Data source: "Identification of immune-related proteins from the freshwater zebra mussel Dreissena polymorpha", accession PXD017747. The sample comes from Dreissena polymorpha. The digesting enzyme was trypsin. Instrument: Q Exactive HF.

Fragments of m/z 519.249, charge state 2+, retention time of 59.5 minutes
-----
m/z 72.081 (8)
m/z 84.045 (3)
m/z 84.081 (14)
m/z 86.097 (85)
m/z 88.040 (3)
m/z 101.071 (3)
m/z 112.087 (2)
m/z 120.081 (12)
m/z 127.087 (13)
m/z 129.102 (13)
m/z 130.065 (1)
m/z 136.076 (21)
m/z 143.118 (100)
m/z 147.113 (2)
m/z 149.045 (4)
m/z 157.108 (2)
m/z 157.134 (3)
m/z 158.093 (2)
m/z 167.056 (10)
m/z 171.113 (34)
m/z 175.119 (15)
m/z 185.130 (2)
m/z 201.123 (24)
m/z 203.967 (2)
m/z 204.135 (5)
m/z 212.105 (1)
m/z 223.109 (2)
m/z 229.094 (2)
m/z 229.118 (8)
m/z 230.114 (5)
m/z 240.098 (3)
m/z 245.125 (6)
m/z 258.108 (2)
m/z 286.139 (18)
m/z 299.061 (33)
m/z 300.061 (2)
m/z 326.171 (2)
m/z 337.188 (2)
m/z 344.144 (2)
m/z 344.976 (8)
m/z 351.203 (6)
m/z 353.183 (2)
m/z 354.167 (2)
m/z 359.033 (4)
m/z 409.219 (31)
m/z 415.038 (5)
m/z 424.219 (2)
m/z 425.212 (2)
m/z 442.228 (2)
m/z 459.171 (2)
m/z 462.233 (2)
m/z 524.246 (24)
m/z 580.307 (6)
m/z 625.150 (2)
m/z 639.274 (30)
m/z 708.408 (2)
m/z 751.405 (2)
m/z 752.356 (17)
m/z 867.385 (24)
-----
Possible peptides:
* GLDIDDFSR, probability 99%
Mods: none
Elemental formula: C44H68N12O17
Intensity explained: 68%
Neutral mass: 1036.483 Da
Residues whose order the peaks leave open: G1-L2, F7-S8
Assignments:
-----
m/z 72.081 (8) none
m/z 84.045 (3) none
m/z 84.081 (14) none
m/z 86.097 (85) imm. L/I
m/z 88.040 (3) imm. D
m/z 101.071 (3) none
m/z 112.087 (2) imm. R-NH3
m/z 120.081 (12) imm. F
m/z 127.087 (13) none
m/z 129.102 (13) none
m/z 130.065 (1) none
m/z 136.076 (21) none
m/z 143.118 (100) a2
m/z 147.113 (2) none
m/z 149.045 (4) none
m/z 157.108 (2) y1-H2O
m/z 157.134 (3) none
m/z 158.093 (2) y1-NH3
m/z 167.056 (10) none
m/z 171.113 (34) b2
m/z 175.119 (15) y1
m/z 185.130 (2) none
m/z 201.123 (24) int(LD-CO)
m/z 203.967 (2) none
m/z 204.135 (5) none
m/z 212.105 (1) none
m/z 223.109 (2) none
m/z 229.094 (2) none
m/z 229.118 (8) int(LD)
m/z 230.114 (5) none
m/z 240.098 (3) none
m/z 245.125 (6) y2-NH3
m/z 258.108 (2) none
m/z 286.139 (18) b3
m/z 299.061 (33) none
m/z 300.061 (2) none
m/z 326.171 (2) none
m/z 337.188 (2) none
m/z 344.144 (2) int(DID)
m/z 344.976 (8) none
m/z 351.203 (6) none
m/z 353.183 (2) none
m/z 354.167 (2) none
m/z 359.033 (4) none
m/z 409.219 (31) y3
m/z 415.038 (5) none
m/z 424.219 (2) none
m/z 425.212 (2) none
m/z 442.228 (2) none
m/z 459.171 (2) int(DIDD)
m/z 462.233 (2) none
m/z 524.246 (24) y4
m/z 580.307 (6) none
m/z 625.150 (2) none
m/z 639.274 (30) y5
m/z 708.408 (2) none
m/z 751.405 (2) none
m/z 752.356 (17) y6
m/z 867.385 (24) y7
-----